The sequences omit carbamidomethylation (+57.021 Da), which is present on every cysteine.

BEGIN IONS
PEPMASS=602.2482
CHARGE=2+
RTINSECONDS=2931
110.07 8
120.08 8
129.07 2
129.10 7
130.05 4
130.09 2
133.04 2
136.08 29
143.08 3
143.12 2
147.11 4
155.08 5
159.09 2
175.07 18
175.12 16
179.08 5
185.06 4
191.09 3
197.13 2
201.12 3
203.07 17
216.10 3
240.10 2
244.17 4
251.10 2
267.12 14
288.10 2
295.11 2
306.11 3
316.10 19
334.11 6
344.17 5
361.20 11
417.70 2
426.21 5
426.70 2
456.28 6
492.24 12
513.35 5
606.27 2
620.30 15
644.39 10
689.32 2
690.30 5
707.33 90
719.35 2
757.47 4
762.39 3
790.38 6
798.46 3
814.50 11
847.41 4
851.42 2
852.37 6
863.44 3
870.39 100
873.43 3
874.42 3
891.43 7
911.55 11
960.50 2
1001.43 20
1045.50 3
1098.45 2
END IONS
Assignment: DSMYSQMWR, near certain
PTMs: none
Molecular formula: C51H74N14O16S2
Monoisotopic mass: 1202.4849 Da
Mass error: -2.5 ppm
Matched intensity: 69%
Bond coverage: 7 of 8
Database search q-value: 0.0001
Neutral mass: 1202.482 Da
Peak identities:
136.08: imm. Y
159.09: imm. W
175.07: a2
175.12: y1
185.06: b2-H2O
203.07: b2
216.10: int(SQ)
251.10: int(YS)
267.12: int(MY-CO)
295.11: int(MY)
306.11: a3
316.10: b3-H2O
334.11: b3
344.17: y2-NH3
361.20: y2
492.24: y3
620.30: y4
689.32: y5-H2O
690.30: y5-NH3
707.33: y5
870.39: y6
1001.43: y7

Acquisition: Organisms in this study: Homo sapiens and Mus musculus. The protease used was trypsin. The fragments were produced by HCD.